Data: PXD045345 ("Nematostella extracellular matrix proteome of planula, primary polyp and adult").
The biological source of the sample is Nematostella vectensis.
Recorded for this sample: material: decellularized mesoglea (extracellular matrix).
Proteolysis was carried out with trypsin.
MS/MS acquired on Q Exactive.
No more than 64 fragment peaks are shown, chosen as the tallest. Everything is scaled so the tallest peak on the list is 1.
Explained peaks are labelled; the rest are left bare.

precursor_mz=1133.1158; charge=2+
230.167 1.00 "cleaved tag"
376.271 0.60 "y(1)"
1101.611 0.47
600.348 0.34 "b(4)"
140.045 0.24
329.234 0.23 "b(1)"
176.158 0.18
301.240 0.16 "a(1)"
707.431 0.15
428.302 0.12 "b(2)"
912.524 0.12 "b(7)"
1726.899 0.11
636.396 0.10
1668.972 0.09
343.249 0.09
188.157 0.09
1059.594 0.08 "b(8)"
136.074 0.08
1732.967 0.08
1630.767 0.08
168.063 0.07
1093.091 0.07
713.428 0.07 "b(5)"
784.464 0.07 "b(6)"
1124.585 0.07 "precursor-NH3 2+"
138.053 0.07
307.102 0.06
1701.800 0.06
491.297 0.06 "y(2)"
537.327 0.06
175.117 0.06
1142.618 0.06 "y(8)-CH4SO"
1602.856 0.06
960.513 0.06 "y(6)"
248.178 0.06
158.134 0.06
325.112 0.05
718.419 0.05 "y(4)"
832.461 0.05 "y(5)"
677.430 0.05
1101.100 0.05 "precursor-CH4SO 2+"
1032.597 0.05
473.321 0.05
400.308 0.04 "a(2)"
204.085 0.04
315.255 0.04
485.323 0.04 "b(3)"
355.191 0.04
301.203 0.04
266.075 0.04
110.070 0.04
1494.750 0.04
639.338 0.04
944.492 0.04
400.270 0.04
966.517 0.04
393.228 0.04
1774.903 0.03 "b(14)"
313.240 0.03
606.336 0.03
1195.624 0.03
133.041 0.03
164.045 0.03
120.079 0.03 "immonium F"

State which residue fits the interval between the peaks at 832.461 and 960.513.
Gap 128.052: glutamine (Q), residue mass 128.059.

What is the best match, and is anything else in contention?
* (+229.16)-VVGDLAQFM(+15.99)VQNNLDK(+229.16) [very high, 99%]

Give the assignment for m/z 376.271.
m/z 376.271 is due to y(1), that is, the last residue (K), charge 1+.

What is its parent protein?
Pyruvate carboxylase (NEMVEDRAFT_v1g178585, A7RIZ1), residues 931 to 946.